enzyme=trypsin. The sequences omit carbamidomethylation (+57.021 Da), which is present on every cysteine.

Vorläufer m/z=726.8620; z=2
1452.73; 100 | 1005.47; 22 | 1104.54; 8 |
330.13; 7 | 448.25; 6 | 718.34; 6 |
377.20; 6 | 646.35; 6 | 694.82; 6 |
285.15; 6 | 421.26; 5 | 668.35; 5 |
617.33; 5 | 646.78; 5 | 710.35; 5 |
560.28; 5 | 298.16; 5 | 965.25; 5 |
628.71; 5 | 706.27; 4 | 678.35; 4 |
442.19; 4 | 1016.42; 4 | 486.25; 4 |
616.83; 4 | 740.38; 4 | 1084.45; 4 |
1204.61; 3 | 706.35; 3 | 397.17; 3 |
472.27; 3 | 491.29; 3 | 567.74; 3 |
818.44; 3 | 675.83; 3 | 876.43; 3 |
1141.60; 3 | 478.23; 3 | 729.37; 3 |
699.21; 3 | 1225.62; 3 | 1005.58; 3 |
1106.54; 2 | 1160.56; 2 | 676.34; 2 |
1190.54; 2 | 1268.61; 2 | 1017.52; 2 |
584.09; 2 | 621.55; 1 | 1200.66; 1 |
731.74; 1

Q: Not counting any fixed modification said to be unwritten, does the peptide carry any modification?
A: Modifications to report: none.

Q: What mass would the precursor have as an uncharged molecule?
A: 1451.709 Da, found by subtracting 1.00728 from the m/z and multiplying the difference by 2.

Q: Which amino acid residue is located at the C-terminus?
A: Residue: lysine (K).

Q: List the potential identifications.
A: YGKVEEAGELTEK
ID confidence: 99%
Competing matches: none

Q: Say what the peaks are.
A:
ion	m/z
internal EEA	330.13
y3	377.20
b4	448.25
y4-H2O	472.27
b5-NH3	560.28
y11(2+)	616.83
y11(2+) iso1	617.33
y6	676.34
a6	678.35
b6	706.35
prec-NH3(2+)	718.34
y7-H2O	729.37
y8	876.43
y9	1005.47
y10	1104.54
b11-NH3	1160.56
prec	1452.73

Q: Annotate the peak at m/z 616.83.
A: The identity of the m/z 616.83 peak is y11(2+): the last 11 residues (KVEEAGELTEK), charge 2+.

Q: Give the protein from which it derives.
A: Uncharacterized protein LOC104236674 (LOC104236674, A0A1U7XA29, Nicotiana sylvestris), residues 155 to 167; number of other genes with the same peptide: 1.

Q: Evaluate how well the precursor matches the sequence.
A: Taking 726.8645 as the calculated m/z, the error equals -3.4 ppm.

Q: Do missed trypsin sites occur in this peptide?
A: 1 missed, following K3.